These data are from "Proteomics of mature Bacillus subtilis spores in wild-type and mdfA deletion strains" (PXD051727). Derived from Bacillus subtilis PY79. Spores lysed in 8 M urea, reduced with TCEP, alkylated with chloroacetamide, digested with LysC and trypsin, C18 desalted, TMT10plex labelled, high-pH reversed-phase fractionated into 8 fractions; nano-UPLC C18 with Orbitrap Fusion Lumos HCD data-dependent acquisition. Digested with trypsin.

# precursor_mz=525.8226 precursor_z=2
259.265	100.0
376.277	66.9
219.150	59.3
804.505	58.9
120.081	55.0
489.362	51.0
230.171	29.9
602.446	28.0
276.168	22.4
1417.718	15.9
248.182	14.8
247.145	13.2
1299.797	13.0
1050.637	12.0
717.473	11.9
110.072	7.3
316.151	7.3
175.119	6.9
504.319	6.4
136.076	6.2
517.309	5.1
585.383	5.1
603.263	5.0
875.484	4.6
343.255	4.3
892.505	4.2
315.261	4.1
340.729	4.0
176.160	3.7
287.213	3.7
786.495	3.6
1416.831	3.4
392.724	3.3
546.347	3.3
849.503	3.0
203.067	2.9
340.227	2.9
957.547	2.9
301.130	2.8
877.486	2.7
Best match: FVSDLIK(+229.16) (confidence 0.99)
Modifications: a TMT 6/10/11-plex tag on K7 | Backbone bonds with an ion: 5 of 6 | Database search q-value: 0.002 | Protein: Polyamine aminopropyltransferase (speE, P70998) | Organism: Bacillus subtilis | Measured neutral mass: 1049.631 Da | Stretches of unproven order: F1-V2
Matched peaks: 376.277 [y1], 219.150 [a2], 804.505 [y5], 120.081 [Imm-F], 489.362 [y2], 230.171 [cleaved tag], 602.446 [y3], 247.145 [b2], 1050.637 [parent], 717.473 [y4], 316.151 [internal SDL], 517.309 [parent-NH3++], 786.495 [y5-H2O], 203.067 [internal SD]